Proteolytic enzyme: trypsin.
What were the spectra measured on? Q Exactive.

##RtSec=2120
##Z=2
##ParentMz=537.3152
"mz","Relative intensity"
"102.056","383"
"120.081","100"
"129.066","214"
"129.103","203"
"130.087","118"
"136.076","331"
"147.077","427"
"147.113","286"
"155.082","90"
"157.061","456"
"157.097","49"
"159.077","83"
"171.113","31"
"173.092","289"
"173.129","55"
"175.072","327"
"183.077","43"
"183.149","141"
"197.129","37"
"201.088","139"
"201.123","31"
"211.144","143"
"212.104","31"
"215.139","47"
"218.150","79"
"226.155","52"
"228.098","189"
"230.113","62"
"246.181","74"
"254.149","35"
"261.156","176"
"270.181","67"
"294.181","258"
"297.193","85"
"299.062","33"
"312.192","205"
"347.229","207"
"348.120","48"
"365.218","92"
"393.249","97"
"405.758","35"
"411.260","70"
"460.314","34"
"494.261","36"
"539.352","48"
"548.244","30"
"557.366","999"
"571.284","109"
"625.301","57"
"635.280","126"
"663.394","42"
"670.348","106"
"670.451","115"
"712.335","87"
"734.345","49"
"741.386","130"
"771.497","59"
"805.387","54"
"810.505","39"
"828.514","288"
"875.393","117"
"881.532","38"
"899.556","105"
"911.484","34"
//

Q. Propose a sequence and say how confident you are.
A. SSAGTLPLTVK, 99%

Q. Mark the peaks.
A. 129.066 internal AG; 129.103 y1-H2O+; 130.087 y1-NH3+; 147.077 a2+; 147.113 y1+; 157.061 b2-H2O+; 159.077 internal SA; 173.129 internal TV-CO; 175.072 b2+; 183.149 internal LP-CO; 197.129 internal TL-H2O; 201.123 internal TV; 211.144 internal LP; 212.104 internal AGT-H2O; 215.139 internal TL; 228.098 b3-H2O+; 230.113 internal AGT; 246.181 y2+; 270.181 y5-H2O++; 294.181 internal TLP-H2O; 312.192 internal TLP; 347.229 y3+; 405.758 y8-H2O++; 411.260 internal PLTV; 460.314 y4+; 539.352 y5-H2O+; 557.366 y5+; 670.451 y6+; 771.497 y7+; 810.505 y8-H2O+; 828.514 y8+; 899.556 y9+
Probable second peptide in the scan: AEYSMEFAK/2 at m/z 538.24, with 201.088 b2+; 218.150 y2+; 365.218 y3+; 494.261 y4+; 625.301 y5+; 712.335 y6+; 875.393 y7+